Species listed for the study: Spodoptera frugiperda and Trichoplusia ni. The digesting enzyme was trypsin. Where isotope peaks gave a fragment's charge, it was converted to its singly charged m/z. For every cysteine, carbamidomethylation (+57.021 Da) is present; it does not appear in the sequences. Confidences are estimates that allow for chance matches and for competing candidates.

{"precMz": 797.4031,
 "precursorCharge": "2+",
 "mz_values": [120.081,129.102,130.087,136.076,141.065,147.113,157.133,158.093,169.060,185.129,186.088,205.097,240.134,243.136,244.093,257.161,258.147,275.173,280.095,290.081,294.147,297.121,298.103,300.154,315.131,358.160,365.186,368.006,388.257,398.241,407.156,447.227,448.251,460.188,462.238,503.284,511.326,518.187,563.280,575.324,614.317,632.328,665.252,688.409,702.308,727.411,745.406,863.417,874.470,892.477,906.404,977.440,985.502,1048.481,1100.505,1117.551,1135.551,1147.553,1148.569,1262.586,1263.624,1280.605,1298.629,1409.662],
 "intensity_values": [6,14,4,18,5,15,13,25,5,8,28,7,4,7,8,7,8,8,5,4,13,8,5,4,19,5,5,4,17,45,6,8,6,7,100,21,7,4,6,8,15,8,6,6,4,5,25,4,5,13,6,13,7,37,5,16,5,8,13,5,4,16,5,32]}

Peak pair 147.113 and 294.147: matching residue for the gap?
Difference 147.034, in line with methionine (M) with oxidation (residue mass 147.035).

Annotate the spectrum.
y4 at 462.24, y4-CH4SO at 398.24, y1 at 147.11, y1-H2O at 129.10, y2 at 294.15, y5 at 575.32, b4 at 447.23, int(LEGC) at 460.19, y5-CH4SO at 511.33, b2 at 205.10, b8 at 906.40, imm. F at 120.08, y6 at 688.41, y3 at 365.19, int(GLE) at 300.15, y1-NH3 at 130.09

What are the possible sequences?
FGLEGCEILIPAM(+15.99)K
Confidence: 0.99

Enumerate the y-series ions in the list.
y1, y2, y3, y4, y5 and y6.

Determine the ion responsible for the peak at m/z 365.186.
m/z: 365.186 | Ion: y3 | Description: the last 3 residues (AMK), charge 1+

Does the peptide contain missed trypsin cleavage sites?
No missed sites.

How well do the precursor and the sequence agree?
The error is -1.6 ppm relative to the theoretical m/z of 797.4044.